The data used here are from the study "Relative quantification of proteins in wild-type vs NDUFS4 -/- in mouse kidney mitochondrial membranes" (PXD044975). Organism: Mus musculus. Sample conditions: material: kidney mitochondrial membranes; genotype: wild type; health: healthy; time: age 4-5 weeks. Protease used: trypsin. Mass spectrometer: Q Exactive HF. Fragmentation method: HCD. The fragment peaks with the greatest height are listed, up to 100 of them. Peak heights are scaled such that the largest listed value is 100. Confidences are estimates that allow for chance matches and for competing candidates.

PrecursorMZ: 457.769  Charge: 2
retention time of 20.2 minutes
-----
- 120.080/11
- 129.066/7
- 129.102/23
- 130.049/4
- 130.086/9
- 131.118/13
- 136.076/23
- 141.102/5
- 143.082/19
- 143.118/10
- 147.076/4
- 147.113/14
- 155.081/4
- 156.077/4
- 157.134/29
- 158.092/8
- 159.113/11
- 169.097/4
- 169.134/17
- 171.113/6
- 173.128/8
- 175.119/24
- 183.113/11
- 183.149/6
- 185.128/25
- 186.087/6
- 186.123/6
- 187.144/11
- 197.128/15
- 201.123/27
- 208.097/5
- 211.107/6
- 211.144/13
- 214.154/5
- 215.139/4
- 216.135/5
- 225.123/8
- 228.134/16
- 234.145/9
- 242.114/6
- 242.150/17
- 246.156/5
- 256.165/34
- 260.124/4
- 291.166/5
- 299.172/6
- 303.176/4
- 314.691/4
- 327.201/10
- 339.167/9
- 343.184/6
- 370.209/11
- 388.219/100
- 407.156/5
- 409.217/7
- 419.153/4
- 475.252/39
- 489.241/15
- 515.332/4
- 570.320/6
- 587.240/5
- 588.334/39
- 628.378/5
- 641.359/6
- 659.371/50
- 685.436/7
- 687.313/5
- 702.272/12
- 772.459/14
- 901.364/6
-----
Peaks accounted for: y1-H2O 129.102, y1-NH3 130.086, b2 143.082, y1 147.113, int PG 155.081, int AL-CO 157.134, int LS-CO 173.128, int LS-H2O 183.113, int AL 185.128, int LS 201.123, y2-H2O 216.135, y2 234.145, int SPG 242.114, b3 256.165, y3 291.166, b4 327.201, y4-H2O 370.209, y4 388.219, y5 475.252, y6-H2O 570.320, y6 588.334, y7-H2O 641.359, y7 659.371, y8 772.459
Best candidate: AALALSPGSK [0.99]
Elemental formula: C40H71N11O13
Source protein: Probable D-lactate dehydrogenase, mitochondrial (Ldhd, Q7TNG8)
Residues: 353-362
Peptide ends: one end was not made by the enzyme
Residues the ladder does not order: none